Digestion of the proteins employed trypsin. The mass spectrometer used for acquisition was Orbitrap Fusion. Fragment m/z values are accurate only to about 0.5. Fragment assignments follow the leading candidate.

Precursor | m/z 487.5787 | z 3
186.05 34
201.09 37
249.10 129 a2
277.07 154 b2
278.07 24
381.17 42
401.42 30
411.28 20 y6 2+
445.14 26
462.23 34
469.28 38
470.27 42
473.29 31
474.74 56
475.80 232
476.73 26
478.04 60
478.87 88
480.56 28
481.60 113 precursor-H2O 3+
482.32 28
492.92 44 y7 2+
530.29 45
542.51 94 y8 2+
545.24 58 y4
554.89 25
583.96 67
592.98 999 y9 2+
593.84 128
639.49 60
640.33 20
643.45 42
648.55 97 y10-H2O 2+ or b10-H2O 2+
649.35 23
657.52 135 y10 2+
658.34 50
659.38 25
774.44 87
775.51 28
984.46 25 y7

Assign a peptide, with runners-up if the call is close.
FETVYYIHNFK
Estimated confidence: 99%

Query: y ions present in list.
y4, y6, y7, y8, y9 and y10.

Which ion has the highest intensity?
Ion y9 2+ is the peak at m/z 592.98: the last 9 residues (TVYYIHNFK), charge 2+.

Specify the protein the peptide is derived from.
DUF1995 domain-containing protein (KP509_21G047400, A0A8T2SA16), residues 260 to 270.

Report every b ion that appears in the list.
b2.